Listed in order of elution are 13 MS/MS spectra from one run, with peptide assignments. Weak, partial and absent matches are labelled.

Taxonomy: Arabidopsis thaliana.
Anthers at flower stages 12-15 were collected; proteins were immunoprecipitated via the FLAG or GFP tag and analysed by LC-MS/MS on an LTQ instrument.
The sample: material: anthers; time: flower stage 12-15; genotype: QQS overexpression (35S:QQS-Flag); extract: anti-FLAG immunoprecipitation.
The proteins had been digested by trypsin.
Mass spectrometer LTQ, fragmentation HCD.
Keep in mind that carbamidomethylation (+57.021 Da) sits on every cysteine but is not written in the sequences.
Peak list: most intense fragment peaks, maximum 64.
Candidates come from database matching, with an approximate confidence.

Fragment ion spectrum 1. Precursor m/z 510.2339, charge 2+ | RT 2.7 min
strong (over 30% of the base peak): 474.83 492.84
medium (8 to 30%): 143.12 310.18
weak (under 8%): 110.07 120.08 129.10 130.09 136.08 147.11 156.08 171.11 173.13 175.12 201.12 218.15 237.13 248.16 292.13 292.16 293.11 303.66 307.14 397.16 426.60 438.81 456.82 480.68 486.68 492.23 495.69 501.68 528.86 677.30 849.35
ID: AVGDANNACK [fairly high, 90%]
Assignments: 129.10 y1-H2O | 130.09 y1-NH3 | 143.12 a2 | 147.11 y1 | 171.11 b2 | 307.14 y2 | 677.30 y6 | 849.35 y8

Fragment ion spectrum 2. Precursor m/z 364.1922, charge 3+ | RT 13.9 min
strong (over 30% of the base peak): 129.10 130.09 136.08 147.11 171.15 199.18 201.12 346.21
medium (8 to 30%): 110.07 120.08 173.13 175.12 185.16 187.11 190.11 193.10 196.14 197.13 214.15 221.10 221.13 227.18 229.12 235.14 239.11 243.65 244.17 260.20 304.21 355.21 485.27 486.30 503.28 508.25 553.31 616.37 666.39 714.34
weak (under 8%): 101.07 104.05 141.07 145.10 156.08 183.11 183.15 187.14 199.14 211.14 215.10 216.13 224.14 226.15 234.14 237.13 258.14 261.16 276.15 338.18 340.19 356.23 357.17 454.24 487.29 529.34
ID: unidentified

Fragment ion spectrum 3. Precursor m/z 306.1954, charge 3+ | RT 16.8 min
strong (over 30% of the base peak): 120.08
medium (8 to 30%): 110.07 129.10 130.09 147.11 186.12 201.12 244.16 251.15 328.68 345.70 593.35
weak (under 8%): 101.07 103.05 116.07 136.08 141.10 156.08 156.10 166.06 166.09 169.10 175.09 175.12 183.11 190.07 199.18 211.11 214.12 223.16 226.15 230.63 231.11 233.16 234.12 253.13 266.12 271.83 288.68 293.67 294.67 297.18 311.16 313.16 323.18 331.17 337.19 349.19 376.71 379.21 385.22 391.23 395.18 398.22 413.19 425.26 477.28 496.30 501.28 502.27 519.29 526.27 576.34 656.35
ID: ILPPAHLR [medium, 80%]
Assignments: 110.07 imm. H | 175.12 y1 | 199.18 a2 | 297.18 y5++ | 345.70 y6++ | 425.26 y3 | 496.30 y4 | 593.35 y5

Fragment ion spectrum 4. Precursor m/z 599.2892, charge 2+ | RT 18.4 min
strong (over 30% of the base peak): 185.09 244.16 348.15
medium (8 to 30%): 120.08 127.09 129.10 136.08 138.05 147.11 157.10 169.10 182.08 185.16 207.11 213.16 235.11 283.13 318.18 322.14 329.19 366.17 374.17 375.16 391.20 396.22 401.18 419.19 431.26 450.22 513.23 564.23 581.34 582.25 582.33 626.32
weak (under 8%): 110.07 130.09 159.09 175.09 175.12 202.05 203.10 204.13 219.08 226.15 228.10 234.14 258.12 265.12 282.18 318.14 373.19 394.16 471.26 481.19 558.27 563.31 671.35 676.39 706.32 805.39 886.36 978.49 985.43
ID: AM(ox)NGMLLSESK picked at isotope +1 [fairly high, 90%]
Assignments: 129.10 y1-H2O | 130.09 y1-NH3 | 147.11 y1 | 219.08 b2 | 234.14 y2 | 450.22 y4 | 563.31 y5 | 676.39 y6 | 978.49 y9

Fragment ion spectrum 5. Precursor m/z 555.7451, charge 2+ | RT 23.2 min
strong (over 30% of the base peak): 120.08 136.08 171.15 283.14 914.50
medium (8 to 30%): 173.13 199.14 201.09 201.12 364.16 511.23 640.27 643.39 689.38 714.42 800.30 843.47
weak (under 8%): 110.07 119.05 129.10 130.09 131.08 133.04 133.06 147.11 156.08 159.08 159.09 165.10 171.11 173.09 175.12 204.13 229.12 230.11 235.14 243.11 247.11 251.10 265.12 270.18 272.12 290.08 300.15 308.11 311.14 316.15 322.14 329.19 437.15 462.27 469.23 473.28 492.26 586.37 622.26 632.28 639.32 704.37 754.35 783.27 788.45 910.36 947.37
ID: SLDYGANFSH [low, 40%]
Assignments: 110.07 imm. H | 120.08 imm. F | 136.08 imm. Y | 156.08 y1 | 173.13 a2 | 201.12 b2 | 243.11 y2 | 316.15 b3 | 632.28 y6 | 910.36 y8

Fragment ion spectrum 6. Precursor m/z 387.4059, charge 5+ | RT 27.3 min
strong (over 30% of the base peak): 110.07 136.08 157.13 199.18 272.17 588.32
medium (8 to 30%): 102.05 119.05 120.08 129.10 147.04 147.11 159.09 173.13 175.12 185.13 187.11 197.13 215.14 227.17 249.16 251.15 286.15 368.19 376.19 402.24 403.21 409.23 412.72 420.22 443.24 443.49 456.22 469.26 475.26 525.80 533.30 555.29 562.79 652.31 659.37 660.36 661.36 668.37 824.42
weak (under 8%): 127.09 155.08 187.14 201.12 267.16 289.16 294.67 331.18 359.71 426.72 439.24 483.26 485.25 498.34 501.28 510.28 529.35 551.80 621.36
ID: YSRPDVLHLTVNEHPR [fairly high, 90%]
Assignments: 102.05 imm. E | 110.07 imm. H | 136.08 imm. Y | 175.12 y1 | 272.17 y2 | 368.19 y9+++ | 376.19 y6++ | 409.23 y3 | 426.72 y7++ | 456.22 int SRPD | 483.26 y8++ | 551.80 y9++ | 652.31 y5

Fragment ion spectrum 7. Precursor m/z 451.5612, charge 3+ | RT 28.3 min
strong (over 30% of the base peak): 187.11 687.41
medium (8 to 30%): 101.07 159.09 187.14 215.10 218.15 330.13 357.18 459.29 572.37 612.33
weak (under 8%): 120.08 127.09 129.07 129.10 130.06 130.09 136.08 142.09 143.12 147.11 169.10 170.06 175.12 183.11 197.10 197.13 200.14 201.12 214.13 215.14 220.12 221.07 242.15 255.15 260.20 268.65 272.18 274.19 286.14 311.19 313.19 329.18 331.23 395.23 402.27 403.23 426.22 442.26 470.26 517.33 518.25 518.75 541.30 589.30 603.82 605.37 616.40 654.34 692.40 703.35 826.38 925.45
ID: WLQVGDDLNHR [low, 50%]
Assignments: 101.07 imm. Q | 159.09 imm. W | 175.12 y1 | 272.18 a2 | 426.22 y3 | 518.25 y9-H2O++ | 518.75 y9-NH3++ | 654.34 y5 | 826.38 y7 | 925.45 y8

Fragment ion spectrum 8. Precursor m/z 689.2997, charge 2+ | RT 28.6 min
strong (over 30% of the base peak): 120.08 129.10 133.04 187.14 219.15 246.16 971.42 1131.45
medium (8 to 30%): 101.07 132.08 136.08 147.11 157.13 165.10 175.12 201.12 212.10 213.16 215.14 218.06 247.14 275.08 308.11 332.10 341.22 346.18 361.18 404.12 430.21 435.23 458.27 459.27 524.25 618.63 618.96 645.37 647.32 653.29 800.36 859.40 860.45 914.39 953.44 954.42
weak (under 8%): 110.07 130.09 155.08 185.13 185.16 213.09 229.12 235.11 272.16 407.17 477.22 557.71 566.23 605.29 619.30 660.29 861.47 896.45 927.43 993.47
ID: VFCGNFEYDAR [high, 99%]
Assignments: 120.08 imm. F | 133.04 imm. C(cam) | 136.08 imm. Y | 175.12 y1 | 218.06 int CG | 219.15 a2 | 246.16 y2 | 247.14 b2 | 308.11 int FC | 332.10 int CGN | 361.18 y3 | 407.17 b3 | 524.25 y4 | 557.71 y9-NH3++ | 566.23 y9++ | 653.29 y5 | 800.36 y6 | 914.39 y7 | 971.42 y8 | 1131.45 y9

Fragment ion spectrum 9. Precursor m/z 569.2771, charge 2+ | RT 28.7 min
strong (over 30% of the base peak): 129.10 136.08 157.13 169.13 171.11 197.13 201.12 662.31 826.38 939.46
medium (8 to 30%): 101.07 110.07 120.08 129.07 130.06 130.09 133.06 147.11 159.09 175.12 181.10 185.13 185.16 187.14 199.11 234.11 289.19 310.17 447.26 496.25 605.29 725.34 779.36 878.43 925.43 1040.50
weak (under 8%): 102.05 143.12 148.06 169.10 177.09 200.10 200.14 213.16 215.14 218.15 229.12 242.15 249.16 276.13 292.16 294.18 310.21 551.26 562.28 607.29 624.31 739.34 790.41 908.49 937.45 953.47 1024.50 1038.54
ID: PTLSDQWYK [fairly high, 90%]
Assignments: 101.07 imm. Q | 129.10 y1-H2O | 130.09 y1-NH3 | 136.08 imm. Y | 147.11 y1 | 159.09 imm. W | 171.11 a2 | 181.10 b2-H2O | 199.11 b2 | 292.16 y2-H2O | 294.18 b3-H2O | 310.17 y2 | 496.25 y3 | 607.29 y4-NH3 | 624.31 y4 | 739.34 y5 | 826.38 y6 | 939.46 y7 | 1040.50 y8

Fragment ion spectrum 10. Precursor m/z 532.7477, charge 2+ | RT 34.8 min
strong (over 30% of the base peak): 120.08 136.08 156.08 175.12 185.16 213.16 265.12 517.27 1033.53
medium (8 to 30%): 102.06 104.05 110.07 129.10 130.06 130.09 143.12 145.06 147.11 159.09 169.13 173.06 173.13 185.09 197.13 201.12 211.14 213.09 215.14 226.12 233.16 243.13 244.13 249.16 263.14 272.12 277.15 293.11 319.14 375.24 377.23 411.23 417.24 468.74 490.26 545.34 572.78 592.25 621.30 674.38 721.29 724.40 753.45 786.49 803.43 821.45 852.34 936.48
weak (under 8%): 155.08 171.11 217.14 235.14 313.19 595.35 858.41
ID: VLMESWYH [high, 98%]
Assignments: 102.06 imm. E | 104.05 imm. M | 110.07 imm. H | 136.08 imm. Y | 156.08 y1 | 159.09 imm. W | 185.16 a2 | 213.16 b2 | 319.14 y2 | 592.25 y4 | 721.29 y5 | 852.34 y6

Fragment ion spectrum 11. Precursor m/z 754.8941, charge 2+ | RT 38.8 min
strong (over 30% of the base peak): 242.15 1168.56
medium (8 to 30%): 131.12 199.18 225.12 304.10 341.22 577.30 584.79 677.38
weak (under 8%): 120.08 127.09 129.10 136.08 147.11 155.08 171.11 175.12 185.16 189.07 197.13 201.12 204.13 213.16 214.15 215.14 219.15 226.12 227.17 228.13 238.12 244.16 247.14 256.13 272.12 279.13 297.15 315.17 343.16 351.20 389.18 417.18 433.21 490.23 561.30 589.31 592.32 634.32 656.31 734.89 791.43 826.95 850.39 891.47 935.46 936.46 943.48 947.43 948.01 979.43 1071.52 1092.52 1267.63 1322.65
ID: LQVPGATSYMGSIGK [fairly high, 85%]
Assignments: 127.09 int PG-CO | 129.10 y1-H2O | 136.08 imm. Y | 147.11 y1 | 155.08 int PG | 171.11 int IG | 189.07 int MG | 197.13 int VP | 201.12 int SI | 204.13 y2 | 214.15 a2 | 225.12 b2-NH3 | 226.12 int PGA | 228.13 int QV | 242.15 b2 | 315.17 int GSIG | 341.22 b3 | 389.18 int MGSI | 584.79 y12++ | 592.32 y6 | 634.32 y13++ | 1071.52 y11 | 1168.56 y12 | 1267.63 y13

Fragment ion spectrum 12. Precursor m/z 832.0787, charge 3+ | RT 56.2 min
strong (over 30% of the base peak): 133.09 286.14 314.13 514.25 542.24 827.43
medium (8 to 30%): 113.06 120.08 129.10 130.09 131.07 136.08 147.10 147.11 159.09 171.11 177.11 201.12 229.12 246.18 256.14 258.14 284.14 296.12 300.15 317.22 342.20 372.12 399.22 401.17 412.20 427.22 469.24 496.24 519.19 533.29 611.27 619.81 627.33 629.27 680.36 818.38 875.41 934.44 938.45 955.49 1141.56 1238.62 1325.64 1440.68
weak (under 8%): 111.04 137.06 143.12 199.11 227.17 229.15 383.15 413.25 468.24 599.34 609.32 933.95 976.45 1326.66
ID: DGLLDLPTDIDSPWQFFSEAVK picked at isotope +1 [high, 99%]
Assignments: 120.08 imm. F | 129.10 y1-H2O | 130.09 y1-NH3 | 143.12 int GL-CO | 147.11 y1 | 159.09 imm. W | 171.11 int GL | 201.12 int LD-CO | 227.17 int LL | 229.12 int LD | 229.15 y2-NH3 | 246.18 y2 | 256.14 int PW-CO | 258.14 a3 | 284.14 int PW | 286.14 b3 | 296.12 int PTD-H2O | 300.15 int EAV | 314.13 int PTD | 317.22 y3 | 342.20 int LLD | 399.22 b4 | 412.20 int PWQ | 427.22 int DLPT | 469.24 y8-H2O++ | 496.24 b5-H2O | 514.25 b5 | 533.29 y5 | 542.24 int PTDID | 609.32 b6-H2O | 619.81 y10++ | 627.33 b6 | 629.27 int PTDIDS | 680.36 y6 | 827.43 y7 | 933.95 y16++ | 938.45 y8-NH3 | 955.49 y8 | 1141.56 y9 | 1238.62 y10 | 1325.64 y11 | 1440.68 y12

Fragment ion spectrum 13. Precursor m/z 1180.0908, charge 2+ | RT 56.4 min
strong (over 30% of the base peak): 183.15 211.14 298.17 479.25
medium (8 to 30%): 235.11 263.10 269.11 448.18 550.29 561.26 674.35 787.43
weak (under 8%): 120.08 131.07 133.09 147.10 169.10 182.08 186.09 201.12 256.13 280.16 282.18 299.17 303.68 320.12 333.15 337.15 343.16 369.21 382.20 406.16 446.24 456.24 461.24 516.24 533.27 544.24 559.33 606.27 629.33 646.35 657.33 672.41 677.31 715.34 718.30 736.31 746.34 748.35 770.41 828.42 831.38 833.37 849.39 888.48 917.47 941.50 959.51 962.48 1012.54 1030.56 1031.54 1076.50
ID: DFGQILITAASFEELSSAPISY [high, 99%]
Assignments: 120.08 imm. F | 169.10 int AP | 182.08 y1 | 183.15 int PI-CO | 186.09 int GQ | 201.12 int LS | 211.14 int PI | 235.11 a2 | 256.13 int SAP | 263.10 b2 | 269.11 y2 | 280.16 int PIS-H2O | 282.18 int API | 298.17 int PIS | 320.12 b3 | 333.15 int FGQ | 343.16 int SSAP | 369.21 int SAPI | 382.20 y3 | 406.16 int FEE | 446.24 int FGQI | 448.18 b4 | 461.24 y4-H2O | 479.25 y4 | 533.27 a5 | 544.24 b5-NH3 | 550.29 y5 | 561.26 b5 | 646.35 a6 | 657.33 b6-NH3 | 674.35 b6 | 770.41 b7-NH3 | 787.43 b7 | 888.48 b8 | 941.50 b9-H2O | 959.51 b9 | 1012.54 b10-H2O | 1030.56 b10